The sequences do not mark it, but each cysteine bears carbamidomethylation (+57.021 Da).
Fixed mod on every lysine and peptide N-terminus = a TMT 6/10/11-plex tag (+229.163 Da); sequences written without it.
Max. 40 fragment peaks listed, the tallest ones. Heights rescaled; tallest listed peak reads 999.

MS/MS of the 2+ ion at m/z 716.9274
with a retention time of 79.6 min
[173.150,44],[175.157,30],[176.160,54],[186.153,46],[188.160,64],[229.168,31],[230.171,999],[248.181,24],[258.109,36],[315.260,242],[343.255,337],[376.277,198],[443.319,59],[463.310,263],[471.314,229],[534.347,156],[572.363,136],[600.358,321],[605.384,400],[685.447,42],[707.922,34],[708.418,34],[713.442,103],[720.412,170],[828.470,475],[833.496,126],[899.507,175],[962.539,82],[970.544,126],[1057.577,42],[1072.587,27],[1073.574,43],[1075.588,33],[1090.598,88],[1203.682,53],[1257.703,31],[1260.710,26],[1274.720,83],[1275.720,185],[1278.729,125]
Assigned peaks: 376.277 y1 +K, 463.310 y2 +S, 534.347 y3 +A, 605.384 y4 +A, 720.412 y5 +D, 833.496 y6 +L, 962.539 y7 +E, 1090.598 y8 +Q, 343.255 b1 +L, 471.314 b2 +Q, 600.358 b3 +E, 713.442 b4 +L, 828.470 b5 +D, 899.507 b6 +A, 970.544 b7 +A, 1057.577 b8 +S, 1072.587 y8-H2O, 1073.574 y8-NH3, 315.260 a1, 443.319 a2, 572.363 a3, 685.447 a4, 707.922 precursor-H2O++, 708.418 precursor-NH3++, 258.109 internal QE, 230.171 whole tag
Assignment: LQELDAASK
Posterior probability: 99%
Mods: only the fixed ones
Elemental formula: C57[13C]8H111N13[15N]2O20
Calculated monoisotopic mass: 1431.8339 Da
Mass error: +4.4 ppm
Explained intensity: 86%
Backbone bonds with an ion: 8 of 8
From protein: Clathrin light chain B (Cltb, Q6IRU5)
Protein positions: 114-122
Neutral mass: 1431.840 Da

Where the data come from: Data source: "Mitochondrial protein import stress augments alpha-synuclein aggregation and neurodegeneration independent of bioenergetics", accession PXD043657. Source organism: Mus musculus. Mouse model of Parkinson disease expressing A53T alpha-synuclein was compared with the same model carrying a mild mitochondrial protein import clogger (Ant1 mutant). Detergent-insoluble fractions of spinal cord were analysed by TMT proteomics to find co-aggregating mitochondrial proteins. Enzymatic digestion was performed using trypsin. Acquisition was done on Orbitrap Fusion Lumos.